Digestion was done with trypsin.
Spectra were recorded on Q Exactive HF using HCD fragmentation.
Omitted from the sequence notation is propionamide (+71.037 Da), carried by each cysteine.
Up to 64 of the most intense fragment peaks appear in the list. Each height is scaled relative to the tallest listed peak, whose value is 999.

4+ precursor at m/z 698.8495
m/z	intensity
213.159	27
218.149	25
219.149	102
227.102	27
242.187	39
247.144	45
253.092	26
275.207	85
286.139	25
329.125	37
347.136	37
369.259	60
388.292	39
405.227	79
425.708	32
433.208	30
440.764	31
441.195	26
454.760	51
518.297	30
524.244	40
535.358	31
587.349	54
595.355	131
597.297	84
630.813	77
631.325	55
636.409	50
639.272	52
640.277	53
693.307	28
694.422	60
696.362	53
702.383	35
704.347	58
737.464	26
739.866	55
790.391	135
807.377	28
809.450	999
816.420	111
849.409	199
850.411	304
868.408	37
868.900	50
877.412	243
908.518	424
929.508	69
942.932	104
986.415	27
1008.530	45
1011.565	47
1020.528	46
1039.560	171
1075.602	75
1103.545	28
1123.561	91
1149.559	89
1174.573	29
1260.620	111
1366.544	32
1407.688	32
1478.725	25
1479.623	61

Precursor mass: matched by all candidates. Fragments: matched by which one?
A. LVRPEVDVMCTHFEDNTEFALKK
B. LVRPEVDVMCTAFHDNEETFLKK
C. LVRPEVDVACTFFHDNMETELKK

LVRPEVDVMCTAFHDNEETFLKK, option B. b and y ions matched: 16 for A, 24 for B and 11 for C.

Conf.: 0.99
Annotated peaks: 275.21 y2+; 388.29 y3+; 535.36 y4+; 636.41 y5+; 1008.53 y8+; 1123.56 y9+; 1260.62 y10+; 630.81 y10++; 1407.69 y11+; 704.35 y11++; 1478.73 y12+; 739.87 y12++; 790.39 y13++; 877.41 y14++; 942.93 y15++; 213.16 b2+; 369.26 b3+; 595.36 b5+; 694.42 b6+; 809.45 b7+; 405.23 b7++; 908.52 b8+; 454.76 b8++; 1039.56 b9+; 868.41 y14-H2O++; 868.90 y14-NH3++; 1011.57 a9+; 227.10 internal PE; 242.19 internal LK; 253.09 internal HD; 329.13 internal CTA-H2O; 347.14 internal CTA; 441.20 internal PEVD
Probable co-eluting peptide: LTYDEAVQACLNDGAQIAK (3+, m/z 698.68): 218.15 y2+; 587.35 y6+; 693.31 b6+; 816.42 y8+; 929.51 y9+; 1103.55 y10+